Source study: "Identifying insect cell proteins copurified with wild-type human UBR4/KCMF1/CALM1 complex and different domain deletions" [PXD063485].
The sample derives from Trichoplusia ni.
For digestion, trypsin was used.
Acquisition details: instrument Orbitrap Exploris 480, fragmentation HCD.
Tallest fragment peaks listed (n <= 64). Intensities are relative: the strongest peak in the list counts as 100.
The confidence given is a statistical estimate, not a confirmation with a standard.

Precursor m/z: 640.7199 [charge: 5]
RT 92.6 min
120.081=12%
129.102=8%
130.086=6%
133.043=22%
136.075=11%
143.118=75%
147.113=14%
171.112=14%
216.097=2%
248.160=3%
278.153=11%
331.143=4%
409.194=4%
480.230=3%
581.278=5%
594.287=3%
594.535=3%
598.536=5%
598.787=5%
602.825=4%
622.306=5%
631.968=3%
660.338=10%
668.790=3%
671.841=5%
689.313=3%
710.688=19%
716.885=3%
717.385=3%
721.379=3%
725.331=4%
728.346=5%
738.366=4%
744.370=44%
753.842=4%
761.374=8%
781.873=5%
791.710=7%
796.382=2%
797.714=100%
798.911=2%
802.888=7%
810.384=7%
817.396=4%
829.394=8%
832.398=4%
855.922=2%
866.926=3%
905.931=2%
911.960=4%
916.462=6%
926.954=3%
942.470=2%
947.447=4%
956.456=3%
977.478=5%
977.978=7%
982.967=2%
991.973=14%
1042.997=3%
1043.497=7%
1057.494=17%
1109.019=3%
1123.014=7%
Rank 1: SQVHDIHVPTEVFDYIDQGRNPQLYTK
P(correct): 0.99
PTMs: none
Molecular formula: C143H215N39O45
Error: -3.2 ppm
Bonds covered: 12 of 26
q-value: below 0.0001
Source protein: Mediator of RNA polymerase II transcription subunit 10 (LOC113497474, A0A7E5VWX4)
Species: Trichoplusia ni
Residues the ladder does not order: S1-Q2, V3-H7, P9-E11, Q18-Y25
What each peak is: 147.113 -> y1; 120.081 -> Imm-F; 136.075 -> Imm-Y; 660.338 -> y11^2+; 129.102 -> y1-H2O; 802.888 -> b14^2+; 916.462 -> b8; 130.086 -> y1-NH3; 622.306 -> b11^2+; 671.841 -> b12^2+; 602.825 -> y10^2+; 817.396 -> b7; 717.385 -> y12^2+ iso1; 716.885 -> y12^2+; 248.160 -> y2; 855.922 -> y14^2+; 216.097 -> b2